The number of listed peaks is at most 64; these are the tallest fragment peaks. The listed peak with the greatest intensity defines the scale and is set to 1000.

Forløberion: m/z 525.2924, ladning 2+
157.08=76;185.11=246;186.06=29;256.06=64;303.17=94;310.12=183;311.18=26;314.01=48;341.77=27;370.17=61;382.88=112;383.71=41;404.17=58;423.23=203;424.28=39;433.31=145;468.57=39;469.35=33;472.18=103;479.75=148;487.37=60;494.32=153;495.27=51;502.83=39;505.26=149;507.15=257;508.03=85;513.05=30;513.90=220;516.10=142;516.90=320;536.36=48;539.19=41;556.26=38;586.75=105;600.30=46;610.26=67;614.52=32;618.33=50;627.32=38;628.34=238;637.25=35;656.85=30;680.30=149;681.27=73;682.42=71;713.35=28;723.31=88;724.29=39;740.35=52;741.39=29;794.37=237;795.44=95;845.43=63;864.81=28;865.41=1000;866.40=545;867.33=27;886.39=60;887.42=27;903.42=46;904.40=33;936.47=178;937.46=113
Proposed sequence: LAANWALYK
Estimated probability: 99%
Modified residues: none | Molecular formula: C51H76N12O12 | Calculated monoisotopic mass: 1048.5706 Da | Matched intensity: 61% | Residues whose order the peaks leave open: none
Fragment annotation: 157.08 -> a2, 185.11 -> b2, 256.06 -> b3, 310.12 -> y2, 370.17 -> b4, 423.23 -> y3, 424.28 -> y3 isotope, 433.31 -> y7^2, 494.32 -> y4, 495.27 -> y4 isotope, 516.10 -> p-18^2, 539.19 -> b5-17, 556.26 -> b5, 610.26 -> b6-17, 627.32 -> b6, 680.30 -> y5, 681.27 -> y5 isotope, 723.31 -> b7-17, 724.29 -> b7-17 isotope, 740.35 -> b7, 741.39 -> b7 isotope, 794.37 -> y6, 795.44 -> y6 isotope, 865.41 -> y7, 866.40 -> y7 isotope, 886.39 -> b8-17, 887.42 -> b8-17 isotope, 903.42 -> b8, 904.40 -> b8 isotope, 936.47 -> y8, 937.46 -> y8 isotope

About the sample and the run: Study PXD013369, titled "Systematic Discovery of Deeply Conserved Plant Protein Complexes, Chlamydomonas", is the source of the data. Sample source (organism): Chlamydomonas reinhardtii. The proteins were cleaved with trypsin. MS2 resolution: low (0.5 m/z tolerance).